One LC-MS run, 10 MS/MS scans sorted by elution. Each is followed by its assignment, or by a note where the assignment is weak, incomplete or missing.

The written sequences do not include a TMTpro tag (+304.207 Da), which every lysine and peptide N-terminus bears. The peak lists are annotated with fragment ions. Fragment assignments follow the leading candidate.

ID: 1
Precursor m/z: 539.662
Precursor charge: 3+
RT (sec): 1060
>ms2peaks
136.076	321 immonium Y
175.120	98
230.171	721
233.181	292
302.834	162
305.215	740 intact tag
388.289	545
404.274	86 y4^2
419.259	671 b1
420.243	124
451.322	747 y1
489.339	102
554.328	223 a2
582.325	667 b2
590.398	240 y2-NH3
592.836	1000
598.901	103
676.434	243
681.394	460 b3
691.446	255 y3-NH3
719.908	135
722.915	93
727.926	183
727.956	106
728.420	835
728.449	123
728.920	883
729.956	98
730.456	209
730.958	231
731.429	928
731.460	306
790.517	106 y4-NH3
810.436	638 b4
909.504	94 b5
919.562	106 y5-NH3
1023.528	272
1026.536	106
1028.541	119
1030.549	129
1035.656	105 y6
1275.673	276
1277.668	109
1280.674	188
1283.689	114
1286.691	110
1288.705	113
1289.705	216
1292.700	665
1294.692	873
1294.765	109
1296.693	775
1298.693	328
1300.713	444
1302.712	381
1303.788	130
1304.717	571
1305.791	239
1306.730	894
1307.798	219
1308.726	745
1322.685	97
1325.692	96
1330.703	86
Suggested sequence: NYVEVTRK, probability 99%
Modifications: only the fixed ones; Molecular formula: C60[13C]14H123N15[15N]4O20; Calculated mass: 1615.9543 Da; Precursor neutral mass: 1615.964 Da; Stretches of unproven order: T6-R7

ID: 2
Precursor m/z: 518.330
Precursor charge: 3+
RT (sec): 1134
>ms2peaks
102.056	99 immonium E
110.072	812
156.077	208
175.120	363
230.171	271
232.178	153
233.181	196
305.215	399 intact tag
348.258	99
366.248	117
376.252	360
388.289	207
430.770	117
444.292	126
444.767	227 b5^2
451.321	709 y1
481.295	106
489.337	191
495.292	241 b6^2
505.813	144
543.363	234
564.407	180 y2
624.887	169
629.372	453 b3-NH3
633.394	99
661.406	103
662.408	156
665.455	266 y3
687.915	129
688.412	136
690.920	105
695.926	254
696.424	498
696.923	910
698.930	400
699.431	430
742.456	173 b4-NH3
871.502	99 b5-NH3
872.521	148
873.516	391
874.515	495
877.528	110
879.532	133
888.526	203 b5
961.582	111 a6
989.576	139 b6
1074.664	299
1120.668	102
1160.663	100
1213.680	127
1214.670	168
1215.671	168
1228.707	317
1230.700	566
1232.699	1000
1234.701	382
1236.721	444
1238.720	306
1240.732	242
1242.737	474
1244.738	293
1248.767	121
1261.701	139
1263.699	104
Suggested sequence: RQGLETLK, probability 90%
Modifications: only the fixed ones; Molecular formula: C56[13C]14H123N15[15N]4O19; Calculated mass: 1551.9594 Da; Precursor neutral mass: 1551.968 Da; Stretches of unproven order: R1-E5

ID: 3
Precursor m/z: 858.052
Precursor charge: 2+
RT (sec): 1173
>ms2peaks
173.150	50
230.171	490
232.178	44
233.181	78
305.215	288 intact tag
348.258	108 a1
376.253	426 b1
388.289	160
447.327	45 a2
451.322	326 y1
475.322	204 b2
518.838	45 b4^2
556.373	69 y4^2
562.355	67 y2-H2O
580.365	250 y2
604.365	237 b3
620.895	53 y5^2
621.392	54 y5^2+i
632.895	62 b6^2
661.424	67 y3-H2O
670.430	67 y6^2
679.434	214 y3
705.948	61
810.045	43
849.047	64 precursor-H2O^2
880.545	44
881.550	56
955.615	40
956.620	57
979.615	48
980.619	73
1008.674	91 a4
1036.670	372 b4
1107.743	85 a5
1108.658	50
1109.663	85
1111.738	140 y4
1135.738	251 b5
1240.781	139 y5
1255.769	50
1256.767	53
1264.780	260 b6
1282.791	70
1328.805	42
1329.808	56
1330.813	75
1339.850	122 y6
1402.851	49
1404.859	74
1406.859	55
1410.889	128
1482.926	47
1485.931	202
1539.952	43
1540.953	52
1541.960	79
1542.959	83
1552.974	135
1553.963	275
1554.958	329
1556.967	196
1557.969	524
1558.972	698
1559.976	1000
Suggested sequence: AVEKVEK, probability 99%
Modifications: only the fixed ones; Molecular formula: C59[13C]21H138N12[15N]6O21; Calculated mass: 1714.0811 Da; Precursor neutral mass: 1714.089 Da; Stretches of unproven order: none

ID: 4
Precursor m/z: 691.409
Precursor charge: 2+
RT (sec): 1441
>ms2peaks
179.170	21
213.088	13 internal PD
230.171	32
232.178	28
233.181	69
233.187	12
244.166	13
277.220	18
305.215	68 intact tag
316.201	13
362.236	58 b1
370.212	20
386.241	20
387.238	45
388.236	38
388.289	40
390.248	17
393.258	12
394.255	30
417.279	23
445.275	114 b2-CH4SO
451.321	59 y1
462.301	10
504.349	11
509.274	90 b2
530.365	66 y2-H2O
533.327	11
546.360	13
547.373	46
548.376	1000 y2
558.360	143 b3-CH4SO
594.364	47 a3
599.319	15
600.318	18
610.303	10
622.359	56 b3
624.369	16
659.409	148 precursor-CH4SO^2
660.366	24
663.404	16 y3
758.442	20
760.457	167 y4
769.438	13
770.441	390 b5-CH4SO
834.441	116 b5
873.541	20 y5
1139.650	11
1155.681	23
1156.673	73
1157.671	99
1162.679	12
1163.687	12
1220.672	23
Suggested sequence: GM[Oxidation]LPDPK, probability 99%
Modifications: oxidation on M2; Molecular formula: C49[13C]14H106N10[15N]4O17S; Calculated mass: 1380.7932 Da; Precursor neutral mass: 1380.803 Da; Stretches of unproven order: none

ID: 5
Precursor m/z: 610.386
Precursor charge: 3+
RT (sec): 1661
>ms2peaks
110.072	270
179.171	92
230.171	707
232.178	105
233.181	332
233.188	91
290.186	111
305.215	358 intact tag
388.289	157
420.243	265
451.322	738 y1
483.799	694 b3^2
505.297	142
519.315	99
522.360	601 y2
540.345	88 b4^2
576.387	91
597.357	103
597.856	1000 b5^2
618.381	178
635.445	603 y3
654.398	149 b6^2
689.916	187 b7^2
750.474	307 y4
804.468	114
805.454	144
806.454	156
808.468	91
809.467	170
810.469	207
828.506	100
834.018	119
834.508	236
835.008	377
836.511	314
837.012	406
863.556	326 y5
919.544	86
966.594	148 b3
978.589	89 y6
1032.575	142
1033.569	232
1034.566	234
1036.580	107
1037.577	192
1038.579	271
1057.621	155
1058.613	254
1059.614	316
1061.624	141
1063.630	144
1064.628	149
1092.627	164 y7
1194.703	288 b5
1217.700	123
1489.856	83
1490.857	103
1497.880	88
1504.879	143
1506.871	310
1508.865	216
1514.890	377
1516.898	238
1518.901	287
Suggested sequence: KNDIDIAK, probability 50%; or KNDIDLAK, probability 50%
I/L variants: identical fragment masses.
Precursor neutral mass: 1828.136 Da

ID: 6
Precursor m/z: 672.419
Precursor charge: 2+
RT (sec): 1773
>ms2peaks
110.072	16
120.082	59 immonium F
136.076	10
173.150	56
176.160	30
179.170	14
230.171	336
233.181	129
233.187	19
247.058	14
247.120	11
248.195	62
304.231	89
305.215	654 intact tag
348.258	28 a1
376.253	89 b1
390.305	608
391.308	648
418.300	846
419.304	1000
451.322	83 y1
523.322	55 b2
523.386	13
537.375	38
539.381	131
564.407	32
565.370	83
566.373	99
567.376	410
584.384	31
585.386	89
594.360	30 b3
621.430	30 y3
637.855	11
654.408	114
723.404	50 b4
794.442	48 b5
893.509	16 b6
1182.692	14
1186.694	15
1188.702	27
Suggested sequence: AFAEAVK, probability 90%
Modifications: only the fixed ones; Molecular formula: C50[13C]14H104N10[15N]4O16; Calculated mass: 1342.8106 Da; Precursor neutral mass: 1342.823 Da; Stretches of unproven order: none

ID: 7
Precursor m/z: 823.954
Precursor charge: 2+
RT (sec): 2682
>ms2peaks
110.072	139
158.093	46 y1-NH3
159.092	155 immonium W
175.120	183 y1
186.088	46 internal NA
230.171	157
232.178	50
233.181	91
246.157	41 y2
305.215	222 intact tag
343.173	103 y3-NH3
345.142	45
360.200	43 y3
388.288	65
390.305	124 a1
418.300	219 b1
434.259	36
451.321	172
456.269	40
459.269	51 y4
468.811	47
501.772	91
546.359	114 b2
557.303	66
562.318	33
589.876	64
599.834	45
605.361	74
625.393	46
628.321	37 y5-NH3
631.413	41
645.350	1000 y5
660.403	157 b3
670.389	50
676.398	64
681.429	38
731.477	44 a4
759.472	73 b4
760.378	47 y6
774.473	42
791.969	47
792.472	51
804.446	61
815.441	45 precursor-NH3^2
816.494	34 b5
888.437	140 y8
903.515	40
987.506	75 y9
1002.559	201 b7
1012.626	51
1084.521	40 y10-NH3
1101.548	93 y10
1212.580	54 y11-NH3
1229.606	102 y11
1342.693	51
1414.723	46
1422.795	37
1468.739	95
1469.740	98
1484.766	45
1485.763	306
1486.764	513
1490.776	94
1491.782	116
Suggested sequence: LQNVGADWVNAR, probability 99%
Modifications: only the fixed ones; Molecular formula: C66[13C]7H116N20[15N]2O21; Calculated mass: 1645.8861 Da; Precursor neutral mass: 1645.893 Da; Stretches of unproven order: none

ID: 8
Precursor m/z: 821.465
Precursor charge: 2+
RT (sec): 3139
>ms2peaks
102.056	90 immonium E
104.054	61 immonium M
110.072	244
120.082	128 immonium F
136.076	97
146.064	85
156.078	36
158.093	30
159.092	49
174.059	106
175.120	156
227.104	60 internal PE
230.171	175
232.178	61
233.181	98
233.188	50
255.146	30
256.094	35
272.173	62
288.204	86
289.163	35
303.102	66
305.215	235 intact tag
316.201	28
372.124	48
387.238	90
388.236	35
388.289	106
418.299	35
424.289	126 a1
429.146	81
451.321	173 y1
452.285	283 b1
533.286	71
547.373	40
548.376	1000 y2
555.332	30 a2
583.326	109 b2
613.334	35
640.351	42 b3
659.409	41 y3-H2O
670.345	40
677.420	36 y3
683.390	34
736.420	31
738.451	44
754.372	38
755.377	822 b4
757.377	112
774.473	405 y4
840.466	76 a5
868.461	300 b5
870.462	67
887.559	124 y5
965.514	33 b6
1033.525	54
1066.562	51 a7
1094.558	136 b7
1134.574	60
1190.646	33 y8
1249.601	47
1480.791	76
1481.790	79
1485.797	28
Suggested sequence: FMGDLPEPK, probability 99%
Modifications: only the fixed ones; Molecular formula: C63[13C]14H122N12[15N]4O20S; Calculated mass: 1640.9093 Da; Precursor neutral mass: 1640.915 Da; Stretches of unproven order: none

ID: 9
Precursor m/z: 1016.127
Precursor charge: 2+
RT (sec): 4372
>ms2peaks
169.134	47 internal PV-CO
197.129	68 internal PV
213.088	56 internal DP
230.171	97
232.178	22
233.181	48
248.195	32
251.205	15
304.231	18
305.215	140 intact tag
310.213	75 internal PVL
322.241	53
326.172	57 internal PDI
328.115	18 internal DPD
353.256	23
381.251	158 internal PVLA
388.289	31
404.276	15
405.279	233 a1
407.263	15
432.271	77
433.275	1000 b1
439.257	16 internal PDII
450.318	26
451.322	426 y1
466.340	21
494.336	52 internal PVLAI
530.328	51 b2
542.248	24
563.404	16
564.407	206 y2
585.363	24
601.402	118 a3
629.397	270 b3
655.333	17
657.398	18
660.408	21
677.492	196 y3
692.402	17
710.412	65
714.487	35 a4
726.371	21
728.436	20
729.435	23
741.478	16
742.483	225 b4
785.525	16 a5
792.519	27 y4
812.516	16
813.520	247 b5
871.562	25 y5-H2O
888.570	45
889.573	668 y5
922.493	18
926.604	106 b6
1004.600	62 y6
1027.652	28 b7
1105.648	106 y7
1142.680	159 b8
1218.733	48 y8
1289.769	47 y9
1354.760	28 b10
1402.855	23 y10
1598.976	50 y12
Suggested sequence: QPVLAITDPDIIK, probability 99%
Modifications: only the fixed ones; Molecular formula: C81[13C]14H161N17[15N]4O26; Calculated mass: 2030.2273 Da; Precursor neutral mass: 2030.239 Da; Stretches of unproven order: none

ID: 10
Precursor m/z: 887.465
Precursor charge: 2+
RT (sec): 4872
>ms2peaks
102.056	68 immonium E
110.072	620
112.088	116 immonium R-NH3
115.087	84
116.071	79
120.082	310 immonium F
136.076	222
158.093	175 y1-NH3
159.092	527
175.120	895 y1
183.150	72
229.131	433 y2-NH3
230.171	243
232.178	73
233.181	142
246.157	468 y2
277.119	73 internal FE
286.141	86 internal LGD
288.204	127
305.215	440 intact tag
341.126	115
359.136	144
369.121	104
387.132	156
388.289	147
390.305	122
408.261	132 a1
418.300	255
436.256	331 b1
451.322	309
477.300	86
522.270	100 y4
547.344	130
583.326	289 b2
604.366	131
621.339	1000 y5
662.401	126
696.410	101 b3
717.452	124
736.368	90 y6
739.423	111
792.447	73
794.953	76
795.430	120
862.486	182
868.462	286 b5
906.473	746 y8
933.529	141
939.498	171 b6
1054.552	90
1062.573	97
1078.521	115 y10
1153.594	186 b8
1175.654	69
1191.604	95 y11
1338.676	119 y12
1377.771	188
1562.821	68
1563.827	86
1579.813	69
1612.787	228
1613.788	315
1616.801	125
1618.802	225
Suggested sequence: MFLGDAVDVFEAR, probability 99%
Modifications: only the fixed ones; Molecular formula: C74[13C]7H125N17[15N]2O23S; Calculated mass: 1772.9092 Da; Precursor neutral mass: 1772.915 Da; Stretches of unproven order: G4-D5, F10-E11

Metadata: The sample analysed here came from Mus musculus. Conditions of this sample: run type: fraction series; material: liver; fraction: 48. The proteins were cleaved with trypsin. The peptide ions were fragmented by HCD; the mass spectrometer was Orbitrap Exploris 480.